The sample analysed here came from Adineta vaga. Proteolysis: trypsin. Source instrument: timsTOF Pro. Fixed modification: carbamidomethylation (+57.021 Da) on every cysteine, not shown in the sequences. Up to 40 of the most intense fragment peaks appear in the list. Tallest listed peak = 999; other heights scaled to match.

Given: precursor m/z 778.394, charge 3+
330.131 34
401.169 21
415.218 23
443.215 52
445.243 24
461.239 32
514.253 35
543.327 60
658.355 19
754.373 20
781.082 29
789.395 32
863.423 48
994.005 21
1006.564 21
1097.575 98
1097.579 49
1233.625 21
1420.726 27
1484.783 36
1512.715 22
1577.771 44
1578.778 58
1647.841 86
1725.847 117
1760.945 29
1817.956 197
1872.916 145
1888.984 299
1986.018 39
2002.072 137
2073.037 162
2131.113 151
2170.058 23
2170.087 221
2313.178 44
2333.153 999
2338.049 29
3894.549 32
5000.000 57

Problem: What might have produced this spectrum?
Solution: YPSIFFASWHPGWVDTPAVR [very high]

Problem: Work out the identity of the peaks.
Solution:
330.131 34 ?
401.169 21 ?
415.218 23 ?
443.215 52 ?
445.243 24 int. PSIF
461.239 32 b4
514.253 35 ?
543.327 60 y5
658.355 19 y6
754.373 20 y13^2
781.082 29 ?
789.395 32 ?
863.423 48 y15^2
994.005 21 ?
1006.564 21 ?
1097.575 98 y10
1097.579 49 ?
1233.625 21 ?
1420.726 27 y12
1484.783 36 ?
1512.715 22 ?
1577.771 44 ?
1578.778 58 y14
1647.841 86 ?
1725.847 117 y15
1760.945 29 ?
1817.956 197 ?
1872.916 145 y16
1888.984 299 ?
1986.018 39 y17
2002.072 137 ?
2073.037 162 y18
2131.113 151 ?
2170.058 23 ?
2170.087 221 y19
2313.178 44 ?
2333.153 999 prec
2338.049 29 ?
3894.549 32 ?
5000.000 57 ?

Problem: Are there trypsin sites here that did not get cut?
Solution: It has none.

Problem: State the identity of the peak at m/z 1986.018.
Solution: m/z 1986.018, ion y17, the last 17 residues (IFFASWHPGWVDTPAVR), charge 1+.

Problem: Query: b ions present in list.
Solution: b4.

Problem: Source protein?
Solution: Dehydrogenase/reductase SDR family member 12 (EDS130_LOCUS38790, A0A815QNG6, Adineta ricciae), residues 221 to 240 (shared; other genes: 2).